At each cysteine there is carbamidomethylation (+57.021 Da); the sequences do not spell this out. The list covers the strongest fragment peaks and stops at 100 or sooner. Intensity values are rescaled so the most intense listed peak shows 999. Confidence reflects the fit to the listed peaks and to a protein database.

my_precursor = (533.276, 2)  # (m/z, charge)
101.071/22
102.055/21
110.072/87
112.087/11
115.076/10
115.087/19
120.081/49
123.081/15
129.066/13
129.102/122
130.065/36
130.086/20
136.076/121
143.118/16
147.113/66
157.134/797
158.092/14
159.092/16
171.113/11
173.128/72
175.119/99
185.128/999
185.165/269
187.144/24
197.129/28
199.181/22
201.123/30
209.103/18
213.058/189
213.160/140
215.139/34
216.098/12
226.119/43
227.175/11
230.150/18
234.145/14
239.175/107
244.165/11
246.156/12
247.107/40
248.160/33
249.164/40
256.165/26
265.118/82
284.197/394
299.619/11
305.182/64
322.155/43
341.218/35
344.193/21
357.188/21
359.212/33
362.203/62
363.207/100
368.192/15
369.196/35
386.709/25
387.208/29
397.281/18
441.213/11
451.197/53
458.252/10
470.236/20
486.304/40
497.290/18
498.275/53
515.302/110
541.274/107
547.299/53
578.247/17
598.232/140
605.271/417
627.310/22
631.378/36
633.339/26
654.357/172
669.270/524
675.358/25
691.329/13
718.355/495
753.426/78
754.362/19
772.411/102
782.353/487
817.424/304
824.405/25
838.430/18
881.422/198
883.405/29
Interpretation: ALVLAM(+15.99)EM(+15.99)R, probability 99%
Molecular formula: C44H80N12O14S2
Monoisotopic mass: 1064.5358 Da
Intensity explained: 65%
Bond coverage: 7 of 8
Protein: Programmed cell death protein 4-like (LOC104238429, A0A1U7XJL8)
Residues whose order the peaks leave open: A1-L2
Peak assignments: 102.055 is Imm-E | 112.087 is Imm-R-NH3 | 157.134 is a2 | 158.092 is y1-NH3 | 175.119 is y1 | 185.128 is b2 | 185.165 is int LV-CO | 213.160 is int LV | 284.197 is b3 | 299.619 is y4^2 | 322.155 is y2 | 397.281 is b4 | 441.213 is y7^2 | 451.197 is y3 | 598.232 is y4 | 605.271 is y5-CH4SO | 669.270 is y5 | 718.355 is y6-CH4SO | 782.353 is y6 | 817.424 is y7-CH4SO | 881.422 is y7

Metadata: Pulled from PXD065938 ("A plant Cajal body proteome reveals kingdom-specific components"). This one is from Nicotiana benthamiana. The study isolates plant Cajal bodies from Nicotiana benthamiana leaves by fluorescence-activated nuclei and particle sorting of coilin-GFP-labelled particles and profiles them by label-free proteomics against nuclear input and negative-control samples. TurboID proximity labelling with Cajal body proteins as baits, against free TurboID, complements the isolated proteome. The deposited runs are search-engine peak list partitions, each pooling spectra from all samples of one experiment. Experimental condition: material: leaf; extract: streptavidin-enriched biotinylated proteins; treatment: biotin labelling; method: Q Exactive HF, top7; pooled peak list. Digestion: trypsin. Fragments with a clear isotope pattern were recalculated as singly charged ions.